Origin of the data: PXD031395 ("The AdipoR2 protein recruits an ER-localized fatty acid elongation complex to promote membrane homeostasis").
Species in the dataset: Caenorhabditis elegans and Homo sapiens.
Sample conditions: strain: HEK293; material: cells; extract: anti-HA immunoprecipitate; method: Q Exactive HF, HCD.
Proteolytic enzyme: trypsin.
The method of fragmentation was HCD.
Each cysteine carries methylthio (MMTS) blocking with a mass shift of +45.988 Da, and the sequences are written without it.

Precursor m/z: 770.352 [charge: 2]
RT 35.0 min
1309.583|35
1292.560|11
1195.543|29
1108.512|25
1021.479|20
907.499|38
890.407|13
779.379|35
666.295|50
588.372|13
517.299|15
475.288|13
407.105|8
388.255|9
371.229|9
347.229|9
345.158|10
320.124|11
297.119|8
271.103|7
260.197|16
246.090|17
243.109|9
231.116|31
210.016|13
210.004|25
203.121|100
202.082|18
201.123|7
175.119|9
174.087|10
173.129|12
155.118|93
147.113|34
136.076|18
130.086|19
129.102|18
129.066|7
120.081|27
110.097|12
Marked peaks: 147.113 (y1 +K); 260.197 (y2 +L); 388.255 (y3 +Q); 517.299 (y4 +E); 666.295 (y5 +C); 779.379 (y6 +L); 1021.479 (y8 +NQ); 1108.512 (y9 +S); 1195.543 (y10 +S); 1309.583 (y11 +N); 231.116 (b2 +VM); 345.158 (b3 +N); 129.102 (y1-H2O); 130.086 (y1-NH3); 371.229 (y3-NH3); 890.407 (y7-NH3); 1292.560 (y11-NH3); 203.121 (a2); 174.087 (int NS-CO); 202.082 (int NS); 243.109 (int NQ); 246.090 (int MN); 407.105 (int CEQ)
Match: VMNSSNQLCEQLK (confidence 0.99)
Modified residues: only the fixed ones; Formula: C61H106N18O22S3; Theoretical neutral mass: 1538.6891 Da; Explained intensity: 63%; Bonds covered: 10 of 12; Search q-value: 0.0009; Species: Homo sapiens